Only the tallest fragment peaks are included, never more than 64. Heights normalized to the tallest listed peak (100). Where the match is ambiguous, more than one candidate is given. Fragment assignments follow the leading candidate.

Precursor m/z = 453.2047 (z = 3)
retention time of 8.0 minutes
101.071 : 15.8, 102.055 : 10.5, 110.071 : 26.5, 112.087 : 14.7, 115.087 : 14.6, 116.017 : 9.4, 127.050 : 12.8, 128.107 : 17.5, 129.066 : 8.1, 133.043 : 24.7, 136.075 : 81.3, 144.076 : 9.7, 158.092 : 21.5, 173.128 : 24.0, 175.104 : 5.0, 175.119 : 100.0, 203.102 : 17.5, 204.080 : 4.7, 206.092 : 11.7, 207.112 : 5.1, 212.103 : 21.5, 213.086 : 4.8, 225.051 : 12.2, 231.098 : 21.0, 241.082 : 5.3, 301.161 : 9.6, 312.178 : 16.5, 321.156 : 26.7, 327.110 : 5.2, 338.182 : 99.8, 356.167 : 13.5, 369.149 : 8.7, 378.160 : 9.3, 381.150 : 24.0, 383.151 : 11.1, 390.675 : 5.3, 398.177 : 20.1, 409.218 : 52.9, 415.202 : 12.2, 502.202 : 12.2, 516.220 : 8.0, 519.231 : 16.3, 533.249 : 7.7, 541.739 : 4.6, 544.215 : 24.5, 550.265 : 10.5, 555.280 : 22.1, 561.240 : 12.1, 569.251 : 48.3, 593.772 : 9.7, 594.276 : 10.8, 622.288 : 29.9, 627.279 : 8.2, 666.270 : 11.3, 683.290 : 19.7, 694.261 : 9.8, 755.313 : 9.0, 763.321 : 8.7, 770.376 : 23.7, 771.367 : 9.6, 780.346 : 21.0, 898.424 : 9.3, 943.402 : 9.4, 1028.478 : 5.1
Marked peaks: 175.119 -> y1 +R | 338.182 -> y2 +Y | 409.218 -> y3 +A | 569.251 -> y4 +C[+57.0215] | 683.290 -> y5 +N | 780.346 -> y6 +P | 390.675 -> y6 2+ | 943.402 -> y7 +Y | 550.265 -> y8 2+ +R | 593.772 -> y9 2+ +S | 622.288 -> y10 2+ +G | 415.202 -> b4 | 158.092 -> y1-NH3 | 321.156 -> y2-NH3 | 666.270 -> y5-NH3 | 763.321 -> y6-NH3 | 541.739 -> y8-NH3 2+ | 398.177 -> b4-NH3 | 561.240 -> b5-NH3 | 502.202 -> b9-NH3 2+ | 144.076 -> a2 | 212.103 -> int PN | 301.161 -> int GSR | 112.087 -> Imm-R-NH3 | 133.043 -> Imm-C(cam) | 136.075 -> Imm-Y | 594.276 -> y9 2+ isotope
Shortlist:
1. NGSRYPNC[+57.0215]AYR (confidence 0.99)
Modifications: carbamidomethylation on C8; Elemental formula: C56H84N20O18S; Monoisotopic mass: 1356.5993 Da; Precursor mass error: -5.2 ppm; Organism: Homo sapiens; Precursor neutral mass: 1356.592 Da; Order not fixed by the main ion series: none

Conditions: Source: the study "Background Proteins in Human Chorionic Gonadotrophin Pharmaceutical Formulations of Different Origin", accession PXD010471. Sample origin: Homo sapiens. The enzyme used for digestion was trypsin. Instrument and fragmentation method: Q Exactive, HCD.